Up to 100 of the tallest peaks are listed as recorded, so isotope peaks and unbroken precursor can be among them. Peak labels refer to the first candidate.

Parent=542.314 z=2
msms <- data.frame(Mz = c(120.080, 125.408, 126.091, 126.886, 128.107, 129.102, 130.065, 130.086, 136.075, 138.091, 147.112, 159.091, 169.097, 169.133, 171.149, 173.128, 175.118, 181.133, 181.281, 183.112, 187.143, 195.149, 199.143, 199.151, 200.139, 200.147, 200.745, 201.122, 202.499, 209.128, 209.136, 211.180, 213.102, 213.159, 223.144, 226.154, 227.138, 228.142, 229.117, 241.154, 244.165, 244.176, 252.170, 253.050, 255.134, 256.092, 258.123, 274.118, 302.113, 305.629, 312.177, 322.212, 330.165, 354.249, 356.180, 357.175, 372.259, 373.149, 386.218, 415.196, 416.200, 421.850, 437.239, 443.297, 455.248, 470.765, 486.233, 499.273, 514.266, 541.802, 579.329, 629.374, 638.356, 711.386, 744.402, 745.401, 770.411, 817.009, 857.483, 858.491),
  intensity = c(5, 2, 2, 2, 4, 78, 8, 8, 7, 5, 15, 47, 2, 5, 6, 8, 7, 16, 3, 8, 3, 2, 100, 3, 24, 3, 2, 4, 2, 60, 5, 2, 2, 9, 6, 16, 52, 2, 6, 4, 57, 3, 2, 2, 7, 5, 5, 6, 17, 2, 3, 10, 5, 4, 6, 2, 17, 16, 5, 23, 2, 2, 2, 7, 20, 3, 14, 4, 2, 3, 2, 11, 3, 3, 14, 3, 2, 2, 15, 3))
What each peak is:
b1 126.091
y1-H2O 129.102
y1-NH3 130.086
y1 147.112
Imm-W 159.091
a2 199.143
internal-AK 200.139
a2+i 200.147
internal-LD-CO 201.122
b2-H2O 209.128
y2-H2O 226.154
b2 227.138
b2+i 228.142
internal-LD 229.117
y2 244.165
internal-WA 258.123
internal-DW-CO 274.118
internal-DW 302.113
b3-H2O 322.212
internal-TLD 330.165
y3-H2O 354.249
y3 372.259
internal-DWA 373.149
internal-WAK 386.218
internal-LDW 415.196
internal-LDW+i 416.200
b4-H2O 437.239
y4 443.297
b4 455.248
y8-H2O(2+) 470.765
internal-LDWA 486.233
y5 629.374
y6 744.402
y6+i 745.401
y7 857.483
y7+i 858.491
Match: [+26.0157]-VTLDWAKPK (strong, 90%)
Calculated mass: 1082.6124 Da
Protein: Nucleolin (NCL, P19338)
Measured neutral mass: 1082.613 Da

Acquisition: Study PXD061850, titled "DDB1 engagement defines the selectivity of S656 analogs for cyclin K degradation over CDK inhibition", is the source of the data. Taxonomy: Homo sapiens. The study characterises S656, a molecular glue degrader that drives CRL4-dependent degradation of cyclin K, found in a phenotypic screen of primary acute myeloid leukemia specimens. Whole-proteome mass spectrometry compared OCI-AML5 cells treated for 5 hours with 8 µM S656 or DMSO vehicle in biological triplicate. Sample details: strain: OCI-AML5; material: cells. Proteolytic enzyme: trypsin. Instrument: Q Exactive HF, HCD.